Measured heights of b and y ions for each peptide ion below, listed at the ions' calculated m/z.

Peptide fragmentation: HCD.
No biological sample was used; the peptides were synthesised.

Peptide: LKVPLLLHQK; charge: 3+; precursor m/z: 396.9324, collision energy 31
m/z:147.113 height:9 id:y1;
m/z:206.619 height:4 id:y3^2;
m/z:219.657 height:2 id:b4^2;
m/z:242.186 height:19 id:b2;
m/z:263.161 height:6 id:y4^2;
m/z:275.171 height:14 id:y2;
m/z:319.703 height:3 id:y5^2;
m/z:341.255 height:16 id:b3;
m/z:376.245 height:2 id:y6^2;
m/z:412.230 height:35 id:y3;
m/z:424.771 height:100 id:y7^2;
m/z:438.307 height:11 id:b4;
m/z:474.305 height:13 id:y8^2;
m/z:525.314 height:27 id:y4;
m/z:538.353 height:4 id:y9^2;
m/z:551.392 height:15 id:b5;
m/z:638.398 height:37 id:y5;
m/z:664.476 height:5 id:b6;
m/z:751.482 height:20 id:y6;
m/z:848.535 height:35 id:y7

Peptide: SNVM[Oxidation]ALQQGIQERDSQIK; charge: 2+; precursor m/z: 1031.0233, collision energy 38
m/z:147.113 height:13 id:y1;
m/z:202.082 height:100 id:b2;
m/z:260.197 height:15 id:y2;
m/z:301.151 height:68 id:b3;
m/z:448.186 height:31 id:b4;
m/z:475.287 height:15 id:y4;
m/z:519.223 height:28 id:b5;
m/z:590.314 height:4 id:y5;
m/z:632.307 height:12 id:b6;
m/z:746.416 height:22 id:y6;
m/z:760.366 height:3 id:b7;
m/z:771.915 height:3 id:y13^2;
m/z:807.434 height:4 id:y14^2;
m/z:875.458 height:11 id:y7;
m/z:987.507 height:3 id:y17^2;
m/z:1003.517 height:23 id:y8;
m/z:1116.601 height:10 id:y9;
m/z:1173.622 height:62 id:y10;
m/z:1301.681 height:36 id:y11;
m/z:1429.739 height:32 id:y12;
m/z:1542.823 height:12 id:y13;
m/z:1613.861 height:10 id:y14

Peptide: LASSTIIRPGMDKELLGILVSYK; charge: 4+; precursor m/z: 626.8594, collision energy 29
m/z:147.113 height:13 id:y1;
m/z:185.128 height:55 id:b2;
m/z:199.108 height:4 id:y3^2;
m/z:272.160 height:4 id:b3;
m/z:310.176 height:4 id:y2;
m/z:397.208 height:11 id:y3;
m/z:496.277 height:10 id:y4;
m/z:609.361 height:23 id:y5;
m/z:631.890 height:4 id:y11^2;
m/z:644.704 height:8 id:y17^3;
m/z:682.399 height:15 id:y18^3;
m/z:716.082 height:12 id:y19^3;
m/z:722.445 height:6 id:y6;
m/z:745.092 height:13 id:y20^3;
m/z:750.398 height:23 id:b14^2;
m/z:774.103 height:100 id:y21^3;
m/z:779.466 height:35 id:y7;
m/z:783.434 height:5 id:y14^2;
m/z:797.782 height:40 id:y22^3;
m/z:806.940 height:9 id:b15^2;
m/z:892.550 height:15 id:y8;
m/z:1005.634 height:7 id:y9

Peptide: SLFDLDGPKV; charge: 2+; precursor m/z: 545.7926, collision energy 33
m/z:118.086 height:1 id:y1;
m/z:201.123 height:26 id:b2;
m/z:246.181 height:3 id:y2;
m/z:343.234 height:10 id:y3;
m/z:348.192 height:1 id:b3;
m/z:400.255 height:34 id:y4;
m/z:445.735 height:2 id:y8^2;
m/z:463.219 height:1 id:b4;
m/z:515.282 height:12 id:y5;
m/z:628.366 height:21 id:y6;
m/z:743.393 height:35 id:y7;
m/z:890.462 height:100 id:y8;
m/z:1003.546 height:1 id:y9

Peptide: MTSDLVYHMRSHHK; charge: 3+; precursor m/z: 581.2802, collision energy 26
m/z:147.113 height:4 id:y1;
m/z:233.095 height:18 id:b2;
m/z:284.172 height:3 id:y2;
m/z:466.735 height:3 id:y7^2;
m/z:548.267 height:9 id:y8^2;
m/z:597.801 height:11 id:y9^2;
m/z:654.343 height:12 id:y10^2;
m/z:711.857 height:14 id:y11^2;
m/z:755.373 height:100 id:y12^2;
m/z:798.364 height:2 id:b13^2;
m/z:805.896 height:69 id:y13^2;
m/z:932.463 height:1 id:y7

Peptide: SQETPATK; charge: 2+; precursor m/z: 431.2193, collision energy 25
m/z:147.113 height:6 id:y1;
m/z:216.098 height:55 id:b2;
m/z:248.160 height:4 id:y2;
m/z:319.198 height:1 id:y3;
m/z:345.140 height:7 id:b3;
m/z:387.703 height:7 id:y7^2;
m/z:416.250 height:23 id:y4;
m/z:446.188 height:3 id:b4;
m/z:517.298 height:22 id:y5;
m/z:646.341 height:100 id:y6;
m/z:715.326 height:6 id:b7

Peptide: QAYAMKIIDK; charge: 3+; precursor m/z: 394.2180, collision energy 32
m/z:147.113 height:100 id:y1;
m/z:262.140 height:69 id:y2;
m/z:308.705 height:8 id:y5^2;
m/z:374.225 height:18 id:y6^2;
m/z:375.224 height:60 id:y3;
m/z:409.744 height:21 id:y7^2;
m/z:488.308 height:49 id:y4;
m/z:491.276 height:14 id:y8^2;
m/z:517.771 height:11 id:b9^2;
m/z:526.794 height:27 id:y9^2;
m/z:616.403 height:36 id:y5;
m/z:747.443 height:22 id:y6;
m/z:806.423 height:3 id:b7;
m/z:818.480 height:16 id:y7

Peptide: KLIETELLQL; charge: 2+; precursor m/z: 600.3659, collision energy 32
m/z:132.102 height:16 id:y1;
m/z:242.186 height:2 id:b2;
m/z:260.160 height:18 id:y2;
m/z:355.270 height:9 id:b3;
m/z:357.705 height:1 id:b6^2;
m/z:373.245 height:3 id:y3;
m/z:414.247 height:2 id:b7^2;
m/z:470.789 height:1 id:b8^2;
m/z:484.313 height:7 id:b4;
m/z:585.361 height:7 id:b5;
m/z:714.403 height:52 id:b6;
m/z:827.487 height:100 id:b7;
m/z:940.571 height:39 id:b8;
m/z:1068.630 height:6 id:b9

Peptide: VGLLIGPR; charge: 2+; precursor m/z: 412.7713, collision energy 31
m/z:157.097 height:13 id:b2;
m/z:175.119 height:8 id:y1;
m/z:270.181 height:40 id:b3;
m/z:329.193 height:55 id:y3;
m/z:383.265 height:9 id:b4;
m/z:442.277 height:100 id:y4;
m/z:555.361 height:67 id:y5;
m/z:668.445 height:18 id:y6;
m/z:725.467 height:90 id:y7

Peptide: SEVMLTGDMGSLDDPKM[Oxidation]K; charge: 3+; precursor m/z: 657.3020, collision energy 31
m/z:147.113 height:12 id:y1;
m/z:217.082 height:100 id:b2;
m/z:294.148 height:10 id:y2;
m/z:316.150 height:48 id:b3;
m/z:447.191 height:5 id:b4;
m/z:519.296 height:76 id:y4;
m/z:569.268 height:9 id:y10^2;
m/z:634.323 height:11 id:y5;
m/z:655.292 height:18 id:y12^2;
m/z:705.816 height:35 id:y13^2;
m/z:749.350 height:9 id:y6;
m/z:762.358 height:22 id:y14^2;
m/z:827.878 height:11 id:y15^2;
m/z:862.434 height:9 id:y7;
m/z:877.412 height:3 id:y16^2;
m/z:949.466 height:9 id:y8;
m/z:1006.487 height:20 id:y9;
m/z:1309.576 height:4 id:y12

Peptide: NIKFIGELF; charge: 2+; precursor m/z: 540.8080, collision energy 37
m/z:166.086 height:100 id:y1;
m/z:228.134 height:13 id:b2;
m/z:279.170 height:23 id:y2;
m/z:356.229 height:7 id:b3;
m/z:503.298 height:19 id:b4;
m/z:616.382 height:8 id:b5;
m/z:673.403 height:5 id:b6;
m/z:725.387 height:3 id:y6;
m/z:802.446 height:28 id:b7;
m/z:853.482 height:11 id:y7